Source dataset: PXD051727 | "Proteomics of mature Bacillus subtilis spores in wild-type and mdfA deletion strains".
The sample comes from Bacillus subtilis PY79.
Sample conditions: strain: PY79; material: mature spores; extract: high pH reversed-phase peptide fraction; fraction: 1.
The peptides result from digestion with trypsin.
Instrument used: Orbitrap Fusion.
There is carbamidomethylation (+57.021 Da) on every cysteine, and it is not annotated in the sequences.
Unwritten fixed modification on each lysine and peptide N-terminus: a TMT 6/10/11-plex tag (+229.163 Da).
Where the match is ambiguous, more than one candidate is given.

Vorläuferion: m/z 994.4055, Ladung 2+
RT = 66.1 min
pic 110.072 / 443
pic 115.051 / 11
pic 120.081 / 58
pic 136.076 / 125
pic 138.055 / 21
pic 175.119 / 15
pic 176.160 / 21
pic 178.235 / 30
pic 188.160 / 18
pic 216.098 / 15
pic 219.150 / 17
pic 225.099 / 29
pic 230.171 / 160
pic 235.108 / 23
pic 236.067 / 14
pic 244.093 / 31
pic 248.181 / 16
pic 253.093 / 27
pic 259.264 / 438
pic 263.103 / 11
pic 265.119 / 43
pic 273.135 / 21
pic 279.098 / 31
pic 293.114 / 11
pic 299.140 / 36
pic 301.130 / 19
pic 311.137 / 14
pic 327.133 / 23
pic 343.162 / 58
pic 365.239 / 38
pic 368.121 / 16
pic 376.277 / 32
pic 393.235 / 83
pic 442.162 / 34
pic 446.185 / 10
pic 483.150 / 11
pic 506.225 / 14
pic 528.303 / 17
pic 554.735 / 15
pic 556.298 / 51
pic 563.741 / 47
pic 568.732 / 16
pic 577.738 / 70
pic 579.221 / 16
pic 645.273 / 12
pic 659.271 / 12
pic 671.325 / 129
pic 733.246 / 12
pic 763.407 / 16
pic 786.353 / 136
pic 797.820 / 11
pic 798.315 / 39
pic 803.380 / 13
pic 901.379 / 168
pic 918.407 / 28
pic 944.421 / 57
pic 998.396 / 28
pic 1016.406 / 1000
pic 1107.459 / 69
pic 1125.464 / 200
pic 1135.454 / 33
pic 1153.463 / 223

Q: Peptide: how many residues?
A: Residues: 13.

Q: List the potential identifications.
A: YYDDDDHYYDFVE
Reliability: confident

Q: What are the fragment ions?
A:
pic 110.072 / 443 immonium H
pic 115.051 / 11 n/a
pic 120.081 / 58 immonium F
pic 136.076 / 125 immonium Y
pic 138.055 / 21 n/a
pic 175.119 / 15 n/a
pic 176.160 / 21 n/a
pic 178.235 / 30 n/a
pic 188.160 / 18 n/a
pic 216.098 / 15 n/a
pic 219.150 / 17 n/a
pic 225.099 / 29 int(DH-CO)
pic 230.171 / 160 tag ion
pic 235.108 / 23 int(DF-CO)
pic 236.067 / 14 n/a
pic 244.093 / 31 n/a
pic 248.181 / 16 n/a
pic 253.093 / 27 int(DH)
pic 259.264 / 438 n/a
pic 263.103 / 11 int(DF)
pic 265.119 / 43 n/a
pic 273.135 / 21 int(HY-CO)
pic 279.098 / 31 int(YD)
pic 293.114 / 11 n/a
pic 299.140 / 36 int(YY-CO)
pic 301.130 / 19 int(HY)
pic 311.137 / 14 n/a
pic 327.133 / 23 int(YY)
pic 343.162 / 58 n/a
pic 365.239 / 38 a1
pic 368.121 / 16 int(DDH)
pic 376.277 / 32 n/a
pic 393.235 / 83 b1
pic 442.162 / 34 int(YYD)
pic 446.185 / 10 n/a
pic 483.150 / 11 int(DDDH)
pic 506.225 / 14 n/a
pic 528.303 / 17 a2
pic 554.735 / 15 n/a
pic 556.298 / 51 b2
pic 563.741 / 47 n/a
pic 568.732 / 16 n/a
pic 577.738 / 70 n/a
pic 579.221 / 16 int(DHYY)
pic 645.273 / 12 n/a
pic 659.271 / 12 n/a
pic 671.325 / 129 b3
pic 733.246 / 12 n/a
pic 763.407 / 16 n/a
pic 786.353 / 136 b4
pic 797.820 / 11 b10(2+)
pic 798.315 / 39 n/a
pic 803.380 / 13 n/a
pic 901.379 / 168 b5
pic 918.407 / 28 n/a
pic 944.421 / 57 n/a
pic 998.396 / 28 b6-H2O
pic 1016.406 / 1000 b6
pic 1107.459 / 69 n/a
pic 1125.464 / 200 a7
pic 1135.454 / 33 b7-H2O
pic 1153.463 / 223 b7

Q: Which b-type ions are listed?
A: b1, b2, b3, b4, b5, b6, b7 and b10.

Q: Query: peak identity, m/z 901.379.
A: At m/z 901.379: b5, corresponding to the first 5 residues (YYDDD), charge 1+.

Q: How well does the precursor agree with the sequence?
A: theoretical_mz=994.4072; error=-1.7 ppm.